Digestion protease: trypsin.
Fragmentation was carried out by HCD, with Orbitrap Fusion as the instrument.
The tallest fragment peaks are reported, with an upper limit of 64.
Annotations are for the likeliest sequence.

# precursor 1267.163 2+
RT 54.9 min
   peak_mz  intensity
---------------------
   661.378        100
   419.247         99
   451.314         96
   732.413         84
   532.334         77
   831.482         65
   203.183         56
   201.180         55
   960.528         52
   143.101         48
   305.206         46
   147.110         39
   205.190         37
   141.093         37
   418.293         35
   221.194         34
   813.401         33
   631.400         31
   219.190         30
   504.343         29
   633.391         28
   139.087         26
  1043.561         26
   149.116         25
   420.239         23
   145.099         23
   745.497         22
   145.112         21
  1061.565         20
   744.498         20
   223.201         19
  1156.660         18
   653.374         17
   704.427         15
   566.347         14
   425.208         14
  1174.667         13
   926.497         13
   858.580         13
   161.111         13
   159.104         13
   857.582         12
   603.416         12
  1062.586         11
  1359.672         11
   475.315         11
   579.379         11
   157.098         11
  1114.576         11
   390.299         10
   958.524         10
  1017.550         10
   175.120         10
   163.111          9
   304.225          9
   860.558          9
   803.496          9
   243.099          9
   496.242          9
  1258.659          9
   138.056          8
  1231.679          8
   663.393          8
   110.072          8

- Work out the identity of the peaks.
  y1 = 451.314, y2 = 566.347, y3 = 653.374, y4 = 813.401, y5 = 926.497, y7 = 1114.576, y10 = 1359.672, b1 = 419.247, b2 = 532.334, b3 = 661.378, b4 = 732.413, b5 = 831.482, b6 = 960.528, b7 = 1061.565, b8 = 1174.667, b9 = 1231.679, b7-H2O = 1043.561, b8-H2O = 1156.660, a2 = 504.343, a3 = 633.391, prec-NH3(2+) = 1258.659

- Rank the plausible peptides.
  [+304.2054]-NLEAVETLGSTSTIC[+57.0215]SDK[+304.2054] (near certain)

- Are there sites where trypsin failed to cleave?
  Missed sites: 0.

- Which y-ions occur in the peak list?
  y1, y2, y3, y4, y5, y7 and y10.

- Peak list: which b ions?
  b1, b2, b3, b4, b5, b6, b7, b8 and b9.